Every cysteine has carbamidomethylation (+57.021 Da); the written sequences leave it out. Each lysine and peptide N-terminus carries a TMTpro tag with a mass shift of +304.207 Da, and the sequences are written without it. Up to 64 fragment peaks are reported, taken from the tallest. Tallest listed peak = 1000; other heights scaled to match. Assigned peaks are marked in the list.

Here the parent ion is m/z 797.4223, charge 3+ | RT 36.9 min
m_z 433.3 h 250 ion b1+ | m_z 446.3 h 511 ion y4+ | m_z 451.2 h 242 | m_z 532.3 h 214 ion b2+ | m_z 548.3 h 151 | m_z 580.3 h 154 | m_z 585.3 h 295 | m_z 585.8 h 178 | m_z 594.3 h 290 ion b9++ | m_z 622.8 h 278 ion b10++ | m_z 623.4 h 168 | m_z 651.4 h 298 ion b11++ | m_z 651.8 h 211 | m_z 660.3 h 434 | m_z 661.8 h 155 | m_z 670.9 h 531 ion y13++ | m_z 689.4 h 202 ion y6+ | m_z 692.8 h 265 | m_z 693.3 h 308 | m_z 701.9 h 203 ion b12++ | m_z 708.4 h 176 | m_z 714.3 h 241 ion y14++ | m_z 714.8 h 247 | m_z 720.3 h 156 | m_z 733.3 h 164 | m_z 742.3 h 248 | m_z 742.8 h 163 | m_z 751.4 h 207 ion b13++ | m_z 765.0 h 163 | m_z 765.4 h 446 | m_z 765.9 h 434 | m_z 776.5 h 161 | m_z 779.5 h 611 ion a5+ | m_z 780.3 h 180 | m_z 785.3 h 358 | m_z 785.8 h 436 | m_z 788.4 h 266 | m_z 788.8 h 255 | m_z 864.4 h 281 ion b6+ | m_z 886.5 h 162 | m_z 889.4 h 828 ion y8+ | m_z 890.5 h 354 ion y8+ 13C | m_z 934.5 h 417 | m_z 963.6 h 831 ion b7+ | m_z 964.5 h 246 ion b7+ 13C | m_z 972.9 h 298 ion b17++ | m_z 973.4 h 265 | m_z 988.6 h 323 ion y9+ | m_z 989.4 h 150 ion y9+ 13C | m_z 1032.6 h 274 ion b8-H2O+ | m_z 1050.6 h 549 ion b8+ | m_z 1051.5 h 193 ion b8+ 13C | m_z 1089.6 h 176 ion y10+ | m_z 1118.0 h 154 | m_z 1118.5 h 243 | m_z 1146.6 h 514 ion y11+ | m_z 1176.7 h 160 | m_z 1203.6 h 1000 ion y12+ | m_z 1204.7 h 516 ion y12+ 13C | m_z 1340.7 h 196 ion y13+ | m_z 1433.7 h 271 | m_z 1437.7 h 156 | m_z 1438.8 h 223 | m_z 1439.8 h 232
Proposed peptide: QVTSSGVSHGGTVSLQDAVTR
Probability: 99%
Modified residues: only the fixed ones
Chemical formula: C93[13C]7H169N29[15N]2O36
Monoisotopic mass: 2389.2522 Da
Error: -3.0 ppm
Matched intensity: 55%
Backbone bonds with an ion: 12 of 20
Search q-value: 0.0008
Taxon: Homo sapiens

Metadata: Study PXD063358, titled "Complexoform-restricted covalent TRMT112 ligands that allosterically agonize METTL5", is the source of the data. Sample from Homo sapiens. Sample details: strain: Ramos; material: cells; extract: streptavidin enrichment of probe-labelled proteins (protein-directed ABPP); method: TMT multiplex, MS3, Orbitrap; multiplexed conditions: DMSO or competitors FWG-1A, FWG-1B, FWG-2A, FWG-2B (50 µM, 3 h) followed by alkyne probes FWG-3A, FWG-3B, FWG-4A, FWG-4B (10 µM, 1 h); fraction: 07. Enzyme: trypsin. Fragmentation: CID. Fragments were measured at unit resolution, so match them within 0.5 m/z.